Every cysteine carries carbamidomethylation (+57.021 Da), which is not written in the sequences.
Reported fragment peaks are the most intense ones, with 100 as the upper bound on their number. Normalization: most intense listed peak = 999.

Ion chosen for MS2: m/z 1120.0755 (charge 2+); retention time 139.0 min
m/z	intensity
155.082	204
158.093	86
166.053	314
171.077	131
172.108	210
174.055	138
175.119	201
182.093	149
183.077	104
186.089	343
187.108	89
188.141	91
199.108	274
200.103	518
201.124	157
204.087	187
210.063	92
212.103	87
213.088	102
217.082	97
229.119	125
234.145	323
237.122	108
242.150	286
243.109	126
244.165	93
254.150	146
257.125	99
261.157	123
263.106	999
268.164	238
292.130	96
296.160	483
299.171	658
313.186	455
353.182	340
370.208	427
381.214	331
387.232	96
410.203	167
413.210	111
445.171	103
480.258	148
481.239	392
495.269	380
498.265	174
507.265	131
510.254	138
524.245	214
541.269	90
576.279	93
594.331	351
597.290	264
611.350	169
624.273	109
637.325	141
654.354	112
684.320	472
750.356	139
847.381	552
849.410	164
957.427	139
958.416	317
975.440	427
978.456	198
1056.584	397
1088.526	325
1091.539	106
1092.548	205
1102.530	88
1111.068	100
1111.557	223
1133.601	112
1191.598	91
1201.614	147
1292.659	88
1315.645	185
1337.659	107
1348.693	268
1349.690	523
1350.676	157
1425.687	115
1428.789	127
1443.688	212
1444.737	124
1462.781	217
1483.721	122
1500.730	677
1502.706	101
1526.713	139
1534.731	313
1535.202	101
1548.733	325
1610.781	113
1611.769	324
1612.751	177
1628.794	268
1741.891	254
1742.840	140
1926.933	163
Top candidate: QAIGQLQGGANLIQYSSEFSK
Match probability: 99%
Could also be: none
PTMs: none | Elemental formula: C98H155N27O33 | Calculated mass: 2238.1281 Da | Precursor mass error: +3.7 ppm | Matched intensity: 53% | Bond coverage: 16 of 20 | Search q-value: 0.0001 | Stretches of unproven order: Q1-A2, G8-A10, S20-K21
Fragment annotation: 1500.730 y14 | 299.171 internal-IGQ | 847.381 y7 | 200.103 b2 | 296.160 b3-NH3 | 684.320 y6 | 313.186 b3 | 370.208 b4 | 975.440 y8 | 481.239 b5-NH3 | 594.331 b6-NH3 | 186.089 internal-GQ | 353.182 b4-NH3 | 381.214 y3 | 1088.526 y9 | 1611.769 y15-NH3 | 234.145 y2 | 958.416 y8-NH3 | 242.150 internal-QL | 1628.794 y15 | 597.290 y5 | 1741.891 y16 | 1111.557 p-NH3^2 | 172.108 a2 | 1315.645 y11 | 498.265 b5 | 611.350 b6 | 1926.933 y18 | 182.093 b2-H2O | 480.258 b5-H2O | 1201.614 y10 | 957.427 y8-H2O | 510.254 y4 | 243.109 internal-QGG | 1483.721 y14-NH3 | 1425.687 y13-H2O | 1610.781 y15-H2O | 1133.601 b12-H2O | 183.077 b2-NH3 | 1111.068 p-H2O^2 | 217.082 internal-SE | 292.130 internal-QY | 158.093 internal-GQ-CO

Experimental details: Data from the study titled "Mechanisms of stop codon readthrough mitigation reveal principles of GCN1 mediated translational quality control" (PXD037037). Organisms in this study: Caenorhabditis elegans and Homo sapiens. The proteins had been digested by trypsin. Spectra were recorded on Q Exactive HF using HCD fragmentation.